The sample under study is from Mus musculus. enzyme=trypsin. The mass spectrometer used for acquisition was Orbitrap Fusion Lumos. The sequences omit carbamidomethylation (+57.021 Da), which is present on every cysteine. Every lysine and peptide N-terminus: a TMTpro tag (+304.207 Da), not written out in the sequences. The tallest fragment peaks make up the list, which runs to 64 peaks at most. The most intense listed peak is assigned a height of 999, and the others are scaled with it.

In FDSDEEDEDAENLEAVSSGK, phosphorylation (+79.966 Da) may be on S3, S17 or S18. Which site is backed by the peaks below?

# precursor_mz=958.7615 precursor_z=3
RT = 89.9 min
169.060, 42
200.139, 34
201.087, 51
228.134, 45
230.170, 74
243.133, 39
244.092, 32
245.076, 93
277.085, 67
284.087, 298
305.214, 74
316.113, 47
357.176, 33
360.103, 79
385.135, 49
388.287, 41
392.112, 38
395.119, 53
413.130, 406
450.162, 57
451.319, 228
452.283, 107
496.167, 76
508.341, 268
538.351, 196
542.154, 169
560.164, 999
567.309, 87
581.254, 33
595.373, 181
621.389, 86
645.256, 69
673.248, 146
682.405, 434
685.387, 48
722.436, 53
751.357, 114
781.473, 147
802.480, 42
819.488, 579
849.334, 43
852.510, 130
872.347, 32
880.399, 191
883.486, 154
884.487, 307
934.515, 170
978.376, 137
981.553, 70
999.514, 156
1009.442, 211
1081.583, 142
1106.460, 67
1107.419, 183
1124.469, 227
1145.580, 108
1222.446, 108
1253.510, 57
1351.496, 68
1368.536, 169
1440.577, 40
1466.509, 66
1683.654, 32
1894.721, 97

Agreement with y(4) at 682.405, y(5) at 781.473 and b(6) at 1107.419 is found for S3 but not for S17. The ion evidence from y(3) at 595.373, y(4) at 682.405 and b(6) at 1107.419 matches a modified S3 and not a modification on S18. The location is S3: FDS[Phospho]DEEDEDAENLEAVSSGK.

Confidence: 99%
Marked peaks: 305.214 is tag ion, 316.113 is internal EDA, 357.176 is internal ENL, 360.103 is internal DED, 451.319 is y(1), 452.283 is b(1), 508.341 is y(2), 567.309 is b(2), 595.373 is y(3), 682.405 is y(4), 751.357 is b(4)-H3PO4, 781.473 is y(5), 849.334 is b(4), 852.510 is y(6), 880.399 is b(5)-H3PO4, 978.376 is b(5), 981.553 is y(7), 1009.442 is b(6)-H3PO4, 1107.419 is b(6), 1124.469 is b(7)-H3PO4, 1222.446 is b(7), 1253.510 is b(8)-H3PO4, 1351.496 is b(8), 1368.536 is b(9)-H3PO4, 1466.509 is b(9)